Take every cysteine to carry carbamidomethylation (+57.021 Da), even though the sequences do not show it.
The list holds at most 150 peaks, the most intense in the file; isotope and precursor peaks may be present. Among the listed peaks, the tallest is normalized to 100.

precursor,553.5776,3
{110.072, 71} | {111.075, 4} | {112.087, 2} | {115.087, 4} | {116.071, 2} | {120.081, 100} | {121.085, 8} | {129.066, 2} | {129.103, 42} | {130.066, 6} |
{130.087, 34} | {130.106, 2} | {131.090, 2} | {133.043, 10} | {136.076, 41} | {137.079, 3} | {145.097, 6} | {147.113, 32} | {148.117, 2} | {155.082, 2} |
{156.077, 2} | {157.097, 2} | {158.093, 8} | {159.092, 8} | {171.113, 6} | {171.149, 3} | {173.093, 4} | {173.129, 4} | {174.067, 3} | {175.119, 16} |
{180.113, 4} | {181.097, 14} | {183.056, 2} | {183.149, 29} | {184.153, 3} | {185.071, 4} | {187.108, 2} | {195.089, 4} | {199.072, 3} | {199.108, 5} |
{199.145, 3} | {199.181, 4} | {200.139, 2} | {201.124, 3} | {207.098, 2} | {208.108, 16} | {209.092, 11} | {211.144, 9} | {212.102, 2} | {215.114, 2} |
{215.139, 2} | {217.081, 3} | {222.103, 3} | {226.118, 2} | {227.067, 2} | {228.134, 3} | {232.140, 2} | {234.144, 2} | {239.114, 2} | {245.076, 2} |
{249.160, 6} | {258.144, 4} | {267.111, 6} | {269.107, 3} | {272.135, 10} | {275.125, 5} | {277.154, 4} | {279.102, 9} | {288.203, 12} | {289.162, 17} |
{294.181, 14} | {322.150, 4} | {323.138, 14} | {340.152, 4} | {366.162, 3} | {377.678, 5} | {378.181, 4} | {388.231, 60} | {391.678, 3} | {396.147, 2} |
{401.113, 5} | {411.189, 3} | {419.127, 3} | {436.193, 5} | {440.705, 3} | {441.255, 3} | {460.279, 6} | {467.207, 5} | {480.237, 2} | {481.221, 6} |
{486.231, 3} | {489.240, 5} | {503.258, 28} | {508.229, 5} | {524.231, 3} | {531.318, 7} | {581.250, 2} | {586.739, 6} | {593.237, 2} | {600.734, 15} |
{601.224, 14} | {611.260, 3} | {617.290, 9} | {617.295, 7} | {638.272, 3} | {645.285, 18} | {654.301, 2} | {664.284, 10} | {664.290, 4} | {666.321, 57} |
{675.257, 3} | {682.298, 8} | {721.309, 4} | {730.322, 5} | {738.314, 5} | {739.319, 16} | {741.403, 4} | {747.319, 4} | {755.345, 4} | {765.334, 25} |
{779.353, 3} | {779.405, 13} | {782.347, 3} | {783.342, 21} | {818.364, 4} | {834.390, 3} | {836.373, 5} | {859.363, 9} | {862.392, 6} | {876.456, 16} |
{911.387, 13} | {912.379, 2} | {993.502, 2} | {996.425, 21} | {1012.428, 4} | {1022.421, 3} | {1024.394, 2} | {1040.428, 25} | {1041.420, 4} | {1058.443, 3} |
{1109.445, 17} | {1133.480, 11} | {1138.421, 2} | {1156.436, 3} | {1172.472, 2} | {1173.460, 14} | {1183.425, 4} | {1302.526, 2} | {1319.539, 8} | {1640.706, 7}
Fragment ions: 120.081 is Imm-F, 110.072 is Imm-H, 129.103 is y1-18, 130.087 is y1-17, 147.113 is y1, 1040.428 is b8-18, 996.425 is y7, 645.285 is b5-18, 208.108 is b2-18, 600.734 is b9-18^2, 323.138 is b3-17, 294.181 is y2, 601.224 is b9-17^2, 911.387 is b7-18, 1133.480 is y8, 209.092 is b2-17, 133.043 is Imm-C(cam), 859.363 is y6, 159.092 is Imm-W, 121.085 is Imm-F M+1, 267.111 is HE internal, 275.125 is HH internal, 730.322 is y5, 508.229 is b4-18, 277.154 is y2-17, 322.150 is b3-18, 111.075 is Imm-H M+1, 1058.443 is b8, 391.678 is b6-18^2, 782.347 is b6-18, 212.102 is PN internal, 1302.526 is y9-17, 130.106 is y1-18 M+1, 148.117 is y1 M+1, 239.114 is HE-28 internal, 226.118 is b2, 912.379 is b7-17, 131.090 is y1-17 M+1
Peptide: QPNWHHEECFFK
Reliability: 99%
Other candidates: none
PTMs: only the fixed ones; Calculated mass: 1657.7096 Da; Mass error: +0.8 ppm; Share of listed intensity explained: 41%; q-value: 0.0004; Order not shown by the fragments: Q1-P2, N3-W4, C9-F10

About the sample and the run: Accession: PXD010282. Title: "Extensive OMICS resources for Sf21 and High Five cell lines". Organisms in this study: Spodoptera frugiperda and Trichoplusia ni. Experimental condition: strain: Sf21; material: cells; extract: tryptic peptides, high pH reversed-phase prefractionated; method: MaxQuant Andromeda peak list, HCD FTMS. The protein sample was treated with trypsin for digestion. The peak lists were processed by MaxQuant, which moves fragments of known charge to their 1+ m/z.